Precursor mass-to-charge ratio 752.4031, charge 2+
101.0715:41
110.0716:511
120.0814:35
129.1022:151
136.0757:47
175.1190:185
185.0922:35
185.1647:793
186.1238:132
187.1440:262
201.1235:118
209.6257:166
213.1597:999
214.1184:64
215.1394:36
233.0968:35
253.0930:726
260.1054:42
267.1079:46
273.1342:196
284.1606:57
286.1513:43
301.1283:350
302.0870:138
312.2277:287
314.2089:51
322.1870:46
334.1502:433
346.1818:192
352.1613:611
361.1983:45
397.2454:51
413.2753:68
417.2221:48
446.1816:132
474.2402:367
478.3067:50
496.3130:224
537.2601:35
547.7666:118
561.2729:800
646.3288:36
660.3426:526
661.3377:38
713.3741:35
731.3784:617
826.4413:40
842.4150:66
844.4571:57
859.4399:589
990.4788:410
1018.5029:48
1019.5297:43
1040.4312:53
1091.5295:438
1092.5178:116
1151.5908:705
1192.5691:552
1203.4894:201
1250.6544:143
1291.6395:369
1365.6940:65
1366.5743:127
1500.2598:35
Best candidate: VIVTTMQAVSGAGNR - firm, 99%
Modifications: none | Monoisotopic mass: 1502.7875 Da | Explained intensity: 57% | Cleavages seen: 12 of 14 | From protein: Aspartate-semialdehyde dehydrogenase (asd, A0A3S6QPN3) | Protein positions: 150-164 | Species: Liquorilactobacillus hordei | Precursor neutral mass: 1502.792 Da
Peak labels:
  175.1190 y1
  346.1818 y3
  417.2221 y4
  474.2402 y5
  561.2729 y6
  660.3426 y7
  731.3784 y8
  859.4399 y9
  990.4788 y10
  1091.5295 y11
  1192.5691 y12
  1291.6395 y13
  646.3288 y13^2
  213.1597 b2
  312.2277 b3
  413.2753 b4
  844.4571 b8
  713.3741 y8-H2O
  842.4150 y9-NH3
  537.2601 y11-H2O^2
  496.3130 b5-H2O
  826.4413 b8-H2O
  185.1647 a2
  201.1235 VT internal
  233.0968 TM internal
  260.1054 MQ internal
  314.2089 IVT internal
  101.0715 immonium Q

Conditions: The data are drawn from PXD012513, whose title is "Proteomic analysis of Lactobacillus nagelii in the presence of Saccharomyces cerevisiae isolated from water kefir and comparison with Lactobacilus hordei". The sample: organism: Liquorilactobacillus hordei; strain: TMW 1.1822; material: whole culture cells; treatment: none (single culture); time: 10 hour; medium: water kefir medium. Proteins were proteolysed with trypsin. Fragmentation by HCD; spectra measured on Q Exactive HF.